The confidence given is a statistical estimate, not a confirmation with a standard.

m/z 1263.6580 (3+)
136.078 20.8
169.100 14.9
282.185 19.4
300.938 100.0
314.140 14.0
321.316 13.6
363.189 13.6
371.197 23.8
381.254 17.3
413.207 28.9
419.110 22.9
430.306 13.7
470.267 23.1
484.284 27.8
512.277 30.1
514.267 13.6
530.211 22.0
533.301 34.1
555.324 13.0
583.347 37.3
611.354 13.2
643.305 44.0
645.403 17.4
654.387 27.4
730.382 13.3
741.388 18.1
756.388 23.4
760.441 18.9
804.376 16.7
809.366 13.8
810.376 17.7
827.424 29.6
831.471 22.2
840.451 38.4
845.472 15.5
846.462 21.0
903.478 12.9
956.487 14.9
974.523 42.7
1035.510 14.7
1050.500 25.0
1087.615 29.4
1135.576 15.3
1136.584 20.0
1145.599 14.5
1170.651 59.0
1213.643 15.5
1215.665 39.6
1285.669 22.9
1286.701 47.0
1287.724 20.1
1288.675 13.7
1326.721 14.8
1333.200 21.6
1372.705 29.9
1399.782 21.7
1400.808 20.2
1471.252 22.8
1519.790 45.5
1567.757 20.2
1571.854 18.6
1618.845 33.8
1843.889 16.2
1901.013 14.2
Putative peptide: VAAEVIAGEPSEVDYIVM(ox)PAIVFSDPEIAQVGLSEK (0.90)
Modifications: oxidation on M18; Calculated mass: 3787.9118 Da; Error: +10.7 ppm; Cleavages seen: 13 of 35; From protein: Dihydrolipoyl dehydrogenase (lpdA, A0A1D2LH46); Observed mass: 3787.952 Da; Residues whose order the peaks leave open: V1-E4, G8-E9, P10-I21, P26-I28, A29-V31, G32-L33, S34-K36
Labelled peaks:
ion	m/z
y(11)	1170.651
y(14)	1519.790
b(9)	840.451
b(6)	583.347
y(5)	533.301
y(15)	1618.845
y(13)	1372.705
int. PSEV	413.207
b(7)	654.387
b(4)	371.197
b(5)	470.267
y(12)	1285.669
y(8)	831.471
immonium Y	136.078
b(12)-H2O M+1	1136.584
int. PAI	282.185
int. PAIV	381.254
b(12)-H2O	1135.576
y(3)	363.189

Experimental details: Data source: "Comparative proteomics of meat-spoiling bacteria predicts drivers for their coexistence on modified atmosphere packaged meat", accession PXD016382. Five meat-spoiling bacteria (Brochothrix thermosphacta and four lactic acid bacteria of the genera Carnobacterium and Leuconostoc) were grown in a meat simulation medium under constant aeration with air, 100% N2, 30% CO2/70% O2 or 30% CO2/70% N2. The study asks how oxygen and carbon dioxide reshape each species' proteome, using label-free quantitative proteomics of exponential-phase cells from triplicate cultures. Sample conditions: material: bacterial cells; medium: meat simulation medium; time: exponential growth phase. Proteins were digested with trypsin. The peptide ions were fragmented by HCD; the mass spectrometer was Q Exactive HF-X.